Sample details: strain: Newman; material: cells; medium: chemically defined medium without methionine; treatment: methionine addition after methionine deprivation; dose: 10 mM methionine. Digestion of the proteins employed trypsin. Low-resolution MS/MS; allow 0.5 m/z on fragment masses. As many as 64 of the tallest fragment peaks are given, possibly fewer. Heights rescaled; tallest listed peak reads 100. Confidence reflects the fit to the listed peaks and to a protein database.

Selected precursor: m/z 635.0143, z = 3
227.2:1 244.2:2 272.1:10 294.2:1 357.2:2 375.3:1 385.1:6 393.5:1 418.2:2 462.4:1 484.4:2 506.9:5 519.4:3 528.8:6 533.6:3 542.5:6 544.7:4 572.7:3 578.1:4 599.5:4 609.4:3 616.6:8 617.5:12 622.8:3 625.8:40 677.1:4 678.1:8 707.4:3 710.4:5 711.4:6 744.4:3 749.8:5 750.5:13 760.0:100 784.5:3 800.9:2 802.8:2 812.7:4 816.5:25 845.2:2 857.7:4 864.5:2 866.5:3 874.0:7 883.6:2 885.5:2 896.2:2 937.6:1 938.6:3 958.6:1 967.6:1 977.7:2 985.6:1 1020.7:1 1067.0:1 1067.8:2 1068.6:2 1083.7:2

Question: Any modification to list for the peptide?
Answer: Yes. To report: carbamidomethylation on the N-terminus.

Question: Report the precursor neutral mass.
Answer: A neutral mass of 1902.021 Da follows from (m/z − 1.00728) × 3.

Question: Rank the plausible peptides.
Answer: [Carbamidomethyl]-VDIPSYSVKPGQTISVR, 85%; or another sequence or form, 15%

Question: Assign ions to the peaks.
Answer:
- 760.0: y14^2+
- 816.5: y15^2+
- 272.1: b2
- 874.0: y16^2+
- 385.1: b3
- 711.4: y13^2+

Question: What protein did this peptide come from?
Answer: Small ribosomal subunit protein uS4 (rpsD, A6QHQ3), residues 126 to 142.

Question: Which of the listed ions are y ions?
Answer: y13, y14, y15 and y16.